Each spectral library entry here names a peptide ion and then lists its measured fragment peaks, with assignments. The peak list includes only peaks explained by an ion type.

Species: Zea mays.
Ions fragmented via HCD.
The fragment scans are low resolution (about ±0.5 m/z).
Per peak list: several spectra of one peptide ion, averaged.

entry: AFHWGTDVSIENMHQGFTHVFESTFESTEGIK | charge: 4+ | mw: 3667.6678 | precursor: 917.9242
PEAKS
356.24[100%] [b(3)] 1374.77[75%] [y(12)]
1098.70[72%] [y(10)] 1375.76[52%] [y(12) 13C]
1021.34[48%] [b(18)-18^2] 338.21[47%] [b(3)-18]
1099.65[41%] [y(10) 13C] 1030.29[36%] [b(18)^2]
1227.66[33%] [y(11)] 910.59[29%] [y(8)]
357.21[27%] [b(3) 13C] 542.39[26%] [b(4)]
634.45[26%] [y(6)] 914.57[24%] [b(8)]
763.53[24%] [y(7)] 1228.67[24%] [y(11) 13C]
1011.64[24%] [y(9)] 732.89[23%] [b(19)^3]
1001.55[21%] [b(9)] 317.28[20%] [y(3)]
1278.41[20%] [y(22)^2] 1043.36[19%] [y(28)^3]
1013.75[17%] [y(18)-18^2] 1473.82[17%] [y(13)]
958.71[14%] [y(17)^2] 1474.87[13%] [y(13) 13C]
1002.61[12%] [b(9) 13C]
Certainty: 0.99

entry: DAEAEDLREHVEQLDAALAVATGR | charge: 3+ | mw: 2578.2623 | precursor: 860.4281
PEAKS
1088.71[100%] [b(20)^2] 762.09[58%] [b(13)^2]
944.66[50%] [y(10)] 831.58[49%] [y(16)-18^2]
1032.81[46%] [y(19)^2] 876.25[42%] [b(15)^2]
829.60[37%] [y(9)] 574.47[34%] [y(6)]
911.62[34%] [b(16)^2] 687.48[33%] [y(7)]
758.58[32%] [y(8)] 697.79[29%] [b(12)^2]
1132.84[29%] [y(21)^2] 583.97[28%] [b(10)^2]
187.16[27%] [b(2)] 633.46[25%] [b(11)^2]
945.62[24%] [y(10) 13C] 1057.66[24%] [y(11)]
316.24[23%] [b(3)] 854.69[23%] [p-18^3]
975.32[22%] [y(18)^2] 818.58[21%] [b(14)^2]
175.13[19%] [y(1)] 830.66[18%] [y(9) 13C]
Certainty: 0.99

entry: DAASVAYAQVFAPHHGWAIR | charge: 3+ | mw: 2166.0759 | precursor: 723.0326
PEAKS
973.63[100%] [y(8)] 1191.68[59%] [y(10)]
187.12[57%] [b(2)] 862.69[50%] [y(15)^2]
159.14[48%] [immonium W] 1044.64[40%] [y(9)]
974.61[37%] [y(8) 13C] 327.21[37%] [b(4)-18]
258.19[28%] [b(3)] 739.51[28%] [y(6)]
745.68[28%] [y(13)^2] 1192.70[27%] [y(10) 13C]
602.44[26%] [y(5)] 136.03[20%] [immonium Y]
487.50[19%] [y(8)^2] 426.26[19%] [b(5)-18]
1290.76[18%] [y(11)] 827.00[18%] [y(14)^2]
1045.66[17%] [y(9) 13C] 596.52[15%] [y(10)^2]
175.20[15%] [y(1)] 955.76[14%] [y(17)^2]
345.26[14%] [b(4)] 240.19[14%] [b(3)-18]
Certainty: 0.99

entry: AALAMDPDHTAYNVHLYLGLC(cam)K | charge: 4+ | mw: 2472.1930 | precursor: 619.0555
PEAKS
634.64[100%] [y(16)^3] 753.50[92%] [y(6)]
866.60[76%] [y(7)] 740.33[72%] [y(19)^3]
307.27[66%] [y(2)] 951.28[51%] [y(16)^2]
477.37[48%] [y(4)] 1003.66[47%] [y(8)]
502.53[44%] [y(8)^2] 673.00[42%] [y(17)^3]
590.43[41%] [y(5)] 256.22[40%] [b(3)]
143.13[40%] [b(2)] 867.64[39%] [y(7) 13C]
845.27[38%] [y(14)^2] 754.54[38%] [y(6) 13C]
716.71[35%] [y(18)^3] 563.92[34%] [y(14)^3]
136.11[33%] [immonium Y] 776.71[31%] [y(13)^2]
557.83[27%] [y(14)-18^3] 602.39[26%] [y(15)^3]
942.37[26%] [b(17)^2 or y(16)-18^2] 1004.63[26%] [y(8) 13C]
147.16[25%] [y(1)]
Certainty: 0.99